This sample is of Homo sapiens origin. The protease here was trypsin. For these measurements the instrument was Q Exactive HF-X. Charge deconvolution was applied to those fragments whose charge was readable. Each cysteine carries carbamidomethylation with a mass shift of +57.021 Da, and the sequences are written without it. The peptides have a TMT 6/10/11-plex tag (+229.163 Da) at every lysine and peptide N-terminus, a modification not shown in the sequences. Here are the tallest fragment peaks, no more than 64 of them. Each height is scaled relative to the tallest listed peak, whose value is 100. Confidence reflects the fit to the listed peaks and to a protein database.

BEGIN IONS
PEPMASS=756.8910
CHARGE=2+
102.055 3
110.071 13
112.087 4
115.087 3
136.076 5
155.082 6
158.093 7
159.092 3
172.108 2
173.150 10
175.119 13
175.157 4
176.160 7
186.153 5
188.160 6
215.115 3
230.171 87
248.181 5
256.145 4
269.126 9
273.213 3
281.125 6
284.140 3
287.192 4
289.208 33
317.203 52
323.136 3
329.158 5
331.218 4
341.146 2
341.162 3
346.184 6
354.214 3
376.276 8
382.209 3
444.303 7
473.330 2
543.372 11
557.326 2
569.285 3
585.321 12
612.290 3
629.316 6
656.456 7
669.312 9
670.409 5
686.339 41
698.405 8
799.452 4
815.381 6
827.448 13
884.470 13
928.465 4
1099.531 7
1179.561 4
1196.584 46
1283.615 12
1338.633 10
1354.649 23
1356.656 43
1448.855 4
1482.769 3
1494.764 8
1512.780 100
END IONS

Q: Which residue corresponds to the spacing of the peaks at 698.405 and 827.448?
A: A difference of 129.043 is observed; it matches glutamate (E), residue mass 129.043.

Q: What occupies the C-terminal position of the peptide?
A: Arginine, R.

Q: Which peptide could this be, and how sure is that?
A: SPGNLEGPWGGGR (secure)

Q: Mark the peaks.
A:
102.055 → imm E
112.087 → imm R-NH3
158.093 → y1-NH3
159.092 → imm W
175.119 → y1
215.115 → y2-NH3
230.171 → intact tag
269.126 → PGN internal
289.208 → a1
317.203 → b1
329.158 → y4-NH3
341.162 → GPW internal
346.184 → y4
382.209 → PGNL internal
557.326 → a4
585.321 → b4
612.290 → y6-NH3
629.316 → y6
669.312 → y7-NH3
670.409 → a5
686.339 → y7
698.405 → b5
799.452 → a6
815.381 → y8
827.448 → b6
884.470 → b7
928.465 → y9
1099.531 → y11
1179.561 → y12-NH3
1196.584 → y12
1512.780 → parent

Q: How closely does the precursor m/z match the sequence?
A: Expected m/z 756.8915; deviation -0.6 ppm.